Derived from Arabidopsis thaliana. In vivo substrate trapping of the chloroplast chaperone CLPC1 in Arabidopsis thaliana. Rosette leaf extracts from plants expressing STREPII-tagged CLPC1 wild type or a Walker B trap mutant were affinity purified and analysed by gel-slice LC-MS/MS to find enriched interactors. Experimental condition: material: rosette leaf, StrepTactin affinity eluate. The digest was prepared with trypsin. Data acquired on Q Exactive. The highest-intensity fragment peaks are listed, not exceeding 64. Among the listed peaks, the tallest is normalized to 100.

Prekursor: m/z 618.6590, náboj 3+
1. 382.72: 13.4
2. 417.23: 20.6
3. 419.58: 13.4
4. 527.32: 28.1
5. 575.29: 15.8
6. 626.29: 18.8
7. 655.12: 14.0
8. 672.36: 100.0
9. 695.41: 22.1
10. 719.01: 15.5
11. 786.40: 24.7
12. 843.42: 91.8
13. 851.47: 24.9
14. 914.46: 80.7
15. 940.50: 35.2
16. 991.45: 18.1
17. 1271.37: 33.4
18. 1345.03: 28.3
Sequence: KIVEGPASSAAGNPDEIAK
Confidence: fairly confident, 90%
PTMs: none; Chemical formula: C79H132N22O29; Matched intensity: 73%; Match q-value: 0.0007; Precursor neutral mass: 1852.955 Da; Residues whose order the peaks leave open: K1-G5, P6-A7, S8-A10, D15-K19
Identified fragments: 672.36 is y6 | 843.42 is y8 | 914.46 is y9 | 940.50 is b10 | 527.32 is b5 | 851.47 is b9-H2O | 786.40 is y7 | 695.41 is b7 | 575.29 is y5 | 382.72 is b8-H2O++